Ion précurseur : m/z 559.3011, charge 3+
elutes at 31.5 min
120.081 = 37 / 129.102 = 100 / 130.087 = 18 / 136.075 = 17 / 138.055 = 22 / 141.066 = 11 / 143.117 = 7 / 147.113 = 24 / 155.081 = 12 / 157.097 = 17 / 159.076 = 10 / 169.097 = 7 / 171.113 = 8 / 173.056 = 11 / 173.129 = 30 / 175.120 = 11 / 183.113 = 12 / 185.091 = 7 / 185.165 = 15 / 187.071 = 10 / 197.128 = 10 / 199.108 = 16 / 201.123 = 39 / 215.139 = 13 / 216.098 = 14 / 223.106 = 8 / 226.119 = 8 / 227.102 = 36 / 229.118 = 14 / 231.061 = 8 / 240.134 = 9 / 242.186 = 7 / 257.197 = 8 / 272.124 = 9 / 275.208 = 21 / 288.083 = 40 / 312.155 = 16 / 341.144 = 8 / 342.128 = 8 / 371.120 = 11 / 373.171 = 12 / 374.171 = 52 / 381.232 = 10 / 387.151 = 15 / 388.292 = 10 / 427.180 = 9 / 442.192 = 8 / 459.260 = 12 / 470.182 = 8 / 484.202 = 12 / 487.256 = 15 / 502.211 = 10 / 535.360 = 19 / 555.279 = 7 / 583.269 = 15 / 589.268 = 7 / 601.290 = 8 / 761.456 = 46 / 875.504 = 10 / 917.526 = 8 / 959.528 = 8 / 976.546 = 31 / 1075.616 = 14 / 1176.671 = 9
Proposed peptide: VGDDLTVTNPEFIKK - 0.99
PTMs: none
Formula: C75H122N18O25
Matched intensity: 72%
Precursor neutral mass: 1674.881 Da
Peptide ends: one end was not made by the enzyme
Stretches of unproven order: V1-G2, P10-E11
Fragment assignments: 120.081 imm F | 129.102 a(2) | 130.087 y(1)-NH3 | 147.113 y(1) | 157.097 b(2) | 173.056 int. GD | 173.129 int. TV-CO | 183.113 int. TV-H2O | 197.128 int. LT-H2O | 199.108 int. PE-CO | 201.123 int. TV | 215.139 int. LT | 216.098 int. TN | 227.102 int. PE | 229.118 int. DL | 231.061 int. DD | 242.186 int. IK | 257.197 y(2)-H2O | 272.124 b(3) | 275.208 y(2) | 288.083 int. GDD | 341.144 int. NPE | 374.171 int. PEF | 381.232 y(6)^2+ | 387.151 b(4) | 388.292 y(3) | 442.192 int. TNPE | 487.256 int. PEFI | 535.360 y(4) | 583.269 b(6)-H2O | 761.456 y(6) | 875.504 y(7) | 959.528 y(8)-NH3 | 976.546 y(8) | 1075.616 y(9) | 1176.671 y(10)

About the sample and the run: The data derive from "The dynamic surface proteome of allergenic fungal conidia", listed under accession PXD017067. Recorded for this sample: organism: Alternaria alternata; material: resting conidia. Digestion protease: trypsin. Mass spectrometer: Q Exactive.